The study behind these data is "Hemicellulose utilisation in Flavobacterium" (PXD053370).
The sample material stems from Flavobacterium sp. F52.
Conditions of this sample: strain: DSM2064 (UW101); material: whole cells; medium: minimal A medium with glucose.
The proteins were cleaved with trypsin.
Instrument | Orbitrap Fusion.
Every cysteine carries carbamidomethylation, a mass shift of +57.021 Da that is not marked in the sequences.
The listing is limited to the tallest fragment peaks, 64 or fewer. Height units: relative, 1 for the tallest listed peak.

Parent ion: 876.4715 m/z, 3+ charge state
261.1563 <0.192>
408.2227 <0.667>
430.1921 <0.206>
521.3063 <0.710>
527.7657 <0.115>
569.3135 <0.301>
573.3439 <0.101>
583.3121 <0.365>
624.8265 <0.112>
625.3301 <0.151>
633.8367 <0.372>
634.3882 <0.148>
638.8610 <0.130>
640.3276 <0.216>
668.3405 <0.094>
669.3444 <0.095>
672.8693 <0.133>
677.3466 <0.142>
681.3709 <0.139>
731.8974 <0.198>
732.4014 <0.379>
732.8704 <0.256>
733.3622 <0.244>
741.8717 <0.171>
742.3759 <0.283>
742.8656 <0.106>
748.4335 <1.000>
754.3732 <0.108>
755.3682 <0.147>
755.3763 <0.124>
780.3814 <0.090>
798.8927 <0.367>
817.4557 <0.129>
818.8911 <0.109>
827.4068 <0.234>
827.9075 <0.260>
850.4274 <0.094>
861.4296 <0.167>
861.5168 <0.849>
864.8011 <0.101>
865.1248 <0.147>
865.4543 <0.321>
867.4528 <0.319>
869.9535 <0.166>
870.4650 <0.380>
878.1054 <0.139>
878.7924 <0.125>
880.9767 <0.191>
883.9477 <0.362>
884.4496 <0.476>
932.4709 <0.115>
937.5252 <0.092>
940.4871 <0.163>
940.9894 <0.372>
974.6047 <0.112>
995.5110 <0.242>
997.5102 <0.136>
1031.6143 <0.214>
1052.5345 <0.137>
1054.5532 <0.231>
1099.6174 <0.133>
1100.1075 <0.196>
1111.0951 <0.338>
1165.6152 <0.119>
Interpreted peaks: 261.1563 y2, 408.2227 y3, 430.1921 b4, 521.3063 y4, 583.3121 b11++, 624.8265 b12-H2O++, 625.3301 b12-NH3++, 633.8367 b12++, 634.3882 y5, 640.3276 b6, 668.3405 b13-H2O++, 677.3466 b13++, 681.3709 y12++, 731.8974 y13++, 732.8704 b14-H2O++, 733.3622 b14-NH3++, 741.8717 b14++, 742.3759 b14++ isotope, 748.4335 y6, 754.3732 b7, 798.8927 b15++, 818.8911 b16-NH3++, 827.4068 b16++, 827.9075 b16++ isotope, 850.4274 b8-NH3, 861.5168 y7, 867.4528 b8, 870.4650 parent-H2O+++, 880.9767 y16++, 883.9477 b17++, 884.4496 b17++ isotope, 937.5252 y17++, 940.4871 b18++, 974.6047 y8, 995.5110 b9, 997.5102 b19++, 1031.6143 y9, 1052.5345 b10, 1099.6174 y20++, 1165.6152 b11
Likeliest peptide: GKDEPLNIQGITSENGLINIIFNK (0.99)
Modified residues: none | Molecular formula: C116H191N31O38 | Theoretical neutral mass: 2626.3966 Da | Mass error: -1.5 ppm | Share of listed intensity explained: 72% | Backbone bonds with an ion: 18 of 23 | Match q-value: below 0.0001 | Order not fixed by the main ion series: G1-E4, P5-L6, N23-K24